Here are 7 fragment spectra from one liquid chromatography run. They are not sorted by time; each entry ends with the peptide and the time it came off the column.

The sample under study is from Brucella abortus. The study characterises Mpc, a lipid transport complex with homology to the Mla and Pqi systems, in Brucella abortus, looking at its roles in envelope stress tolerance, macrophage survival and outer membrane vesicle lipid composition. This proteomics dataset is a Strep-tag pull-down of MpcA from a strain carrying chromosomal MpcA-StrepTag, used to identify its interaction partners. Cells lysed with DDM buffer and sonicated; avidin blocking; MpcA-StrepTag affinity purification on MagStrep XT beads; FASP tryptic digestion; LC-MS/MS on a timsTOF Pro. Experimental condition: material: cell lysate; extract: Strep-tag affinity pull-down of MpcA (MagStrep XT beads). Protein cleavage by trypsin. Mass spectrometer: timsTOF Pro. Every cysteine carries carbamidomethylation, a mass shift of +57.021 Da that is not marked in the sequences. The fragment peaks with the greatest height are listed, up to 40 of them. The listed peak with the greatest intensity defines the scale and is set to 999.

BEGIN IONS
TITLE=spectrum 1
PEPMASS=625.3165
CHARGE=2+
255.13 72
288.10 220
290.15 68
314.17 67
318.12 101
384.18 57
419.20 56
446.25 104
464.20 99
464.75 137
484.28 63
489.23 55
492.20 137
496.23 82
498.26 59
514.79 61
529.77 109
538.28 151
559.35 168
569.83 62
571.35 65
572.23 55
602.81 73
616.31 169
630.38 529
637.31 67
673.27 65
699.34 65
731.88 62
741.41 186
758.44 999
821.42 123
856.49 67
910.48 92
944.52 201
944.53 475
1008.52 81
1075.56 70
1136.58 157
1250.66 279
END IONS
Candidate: SSMWQAIEAVK
ID confidence: 99%
Other possibilities: -
Peaks accounted for: 288.10 = b_3-H2O, 314.17 = int. AIE, 464.20 = a_4, 492.20 = b_4, 529.77 = y_9-NH3++, 538.28 = y_9++, 559.35 = y_5, 616.31 = precursor-H2O++, 630.38 = y_6, 673.27 = b_6-H2O, 741.41 = y_7-NH3, 758.44 = y_7, 944.52 = y_8, 1075.56 = y_9
Eluted at 39.7 min

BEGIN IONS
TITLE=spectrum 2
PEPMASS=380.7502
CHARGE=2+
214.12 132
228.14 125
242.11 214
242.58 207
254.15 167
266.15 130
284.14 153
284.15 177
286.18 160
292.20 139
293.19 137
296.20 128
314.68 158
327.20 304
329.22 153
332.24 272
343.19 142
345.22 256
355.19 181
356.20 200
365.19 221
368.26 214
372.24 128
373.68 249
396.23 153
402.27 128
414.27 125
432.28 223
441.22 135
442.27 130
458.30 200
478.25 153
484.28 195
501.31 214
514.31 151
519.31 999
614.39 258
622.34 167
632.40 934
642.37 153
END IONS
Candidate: KISTALK
ID confidence: 98%
Other possibilities: -
Peaks accounted for: 329.22 = b_3, 372.24 = precursor-NH3++, 414.27 = y_4-H2O, 432.28 = y_4, 484.28 = b_5-NH3, 501.31 = b_5, 519.31 = y_5, 614.39 = b_6, 632.40 = y_6
Eluted at 10.1 min

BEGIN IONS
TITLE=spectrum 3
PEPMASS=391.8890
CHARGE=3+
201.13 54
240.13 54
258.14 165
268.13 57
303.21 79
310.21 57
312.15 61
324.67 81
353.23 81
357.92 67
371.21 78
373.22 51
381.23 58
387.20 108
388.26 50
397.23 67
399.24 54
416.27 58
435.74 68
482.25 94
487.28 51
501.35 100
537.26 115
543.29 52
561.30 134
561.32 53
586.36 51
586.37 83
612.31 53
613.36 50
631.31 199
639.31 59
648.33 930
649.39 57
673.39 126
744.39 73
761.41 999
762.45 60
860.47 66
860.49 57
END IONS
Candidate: ALEVLSEEKR
ID confidence: 99%
Other possibilities: -
Peaks accounted for: 201.13 = int. LS, 303.21 = y_2, 324.67 = y_5++, 543.29 = y_4-H2O, 561.30 = y_4, 613.36 = b_6, 631.31 = y_5-NH3, 648.33 = y_5, 744.39 = y_6-NH3, 761.41 = y_6, 860.49 = y_7
Eluted at 20.4 min

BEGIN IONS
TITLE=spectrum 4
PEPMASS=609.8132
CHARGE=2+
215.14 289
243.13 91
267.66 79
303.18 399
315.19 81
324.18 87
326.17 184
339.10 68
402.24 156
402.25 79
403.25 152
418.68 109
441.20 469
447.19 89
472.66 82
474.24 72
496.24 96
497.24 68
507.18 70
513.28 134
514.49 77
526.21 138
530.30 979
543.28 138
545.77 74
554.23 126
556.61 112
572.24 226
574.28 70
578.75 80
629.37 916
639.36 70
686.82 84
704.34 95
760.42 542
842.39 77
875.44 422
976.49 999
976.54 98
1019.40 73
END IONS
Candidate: EITDMVQVQR
ID confidence: 99%
Other possibilities: -
Peaks accounted for: 215.14 = a_2, 243.13 = b_2, 303.18 = y_2, 315.19 = y_5++, 326.17 = b_3-H2O, 402.24 = y_3, 441.20 = b_4-H2O, 447.19 = int. TDMV, 513.28 = y_4-NH3, 530.30 = y_4, 572.24 = b_5-H2O, 629.37 = y_5, 760.42 = y_6, 875.44 = y_7, 976.49 = y_8
Eluted at 27.3 min

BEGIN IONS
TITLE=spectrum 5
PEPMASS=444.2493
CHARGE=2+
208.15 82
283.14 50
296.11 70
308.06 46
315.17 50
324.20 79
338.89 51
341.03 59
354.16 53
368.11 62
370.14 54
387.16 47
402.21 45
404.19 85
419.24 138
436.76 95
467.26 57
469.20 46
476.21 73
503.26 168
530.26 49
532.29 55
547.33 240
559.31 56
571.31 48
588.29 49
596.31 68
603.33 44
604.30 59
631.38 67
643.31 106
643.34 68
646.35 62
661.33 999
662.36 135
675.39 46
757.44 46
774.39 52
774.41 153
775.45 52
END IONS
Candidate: ILGTVGGDR
ID confidence: 99%
Other possibilities: -
Peaks accounted for: 387.16 = y_4-NH3, 404.19 = y_4, 503.26 = y_5, 604.30 = y_6, 661.33 = y_7, 774.41 = y_8
Eluted at 17.1 min

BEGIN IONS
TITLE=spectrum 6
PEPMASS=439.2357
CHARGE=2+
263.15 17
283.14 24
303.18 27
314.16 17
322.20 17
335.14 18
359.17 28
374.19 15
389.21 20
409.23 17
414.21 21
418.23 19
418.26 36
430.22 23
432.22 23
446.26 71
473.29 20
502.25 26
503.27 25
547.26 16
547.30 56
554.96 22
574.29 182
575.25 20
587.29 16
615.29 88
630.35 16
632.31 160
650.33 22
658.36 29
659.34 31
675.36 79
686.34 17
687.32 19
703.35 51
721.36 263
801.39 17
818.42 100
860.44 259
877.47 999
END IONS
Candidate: RFAAEGAR
ID confidence: 99%
Other possibilities: -
Peaks accounted for: 303.18 = y_3, 414.21 = y_4-H2O, 432.22 = y_4, 446.26 = b_4, 574.29 = y_6, 615.29 = b_6-NH3, 632.31 = b_6, 675.36 = a_7, 703.35 = b_7, 721.36 = y_7, 877.47 = precursor
Eluted at 8.9 min

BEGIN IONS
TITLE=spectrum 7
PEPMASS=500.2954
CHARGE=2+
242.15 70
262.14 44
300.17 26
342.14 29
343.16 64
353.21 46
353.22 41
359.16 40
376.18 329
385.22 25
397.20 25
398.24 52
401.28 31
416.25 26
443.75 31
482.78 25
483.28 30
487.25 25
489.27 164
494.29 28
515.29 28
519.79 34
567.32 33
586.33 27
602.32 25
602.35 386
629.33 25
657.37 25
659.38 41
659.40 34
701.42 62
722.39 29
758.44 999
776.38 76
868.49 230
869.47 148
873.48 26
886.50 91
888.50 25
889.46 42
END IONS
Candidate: LQGVLINDK
ID confidence: 99%
Other possibilities: -
Peaks accounted for: 242.15 = b_2, 262.14 = y_2, 343.16 = int. IND, 359.16 = y_3-NH3, 376.18 = y_3, 398.24 = b_4, 443.75 = y_8++, 489.27 = y_4, 494.29 = b_5-NH3, 602.35 = y_5, 701.42 = y_6, 758.44 = y_7, 868.49 = y_8-H2O, 869.47 = y_8-NH3, 886.50 = y_8
Eluted at 25.0 min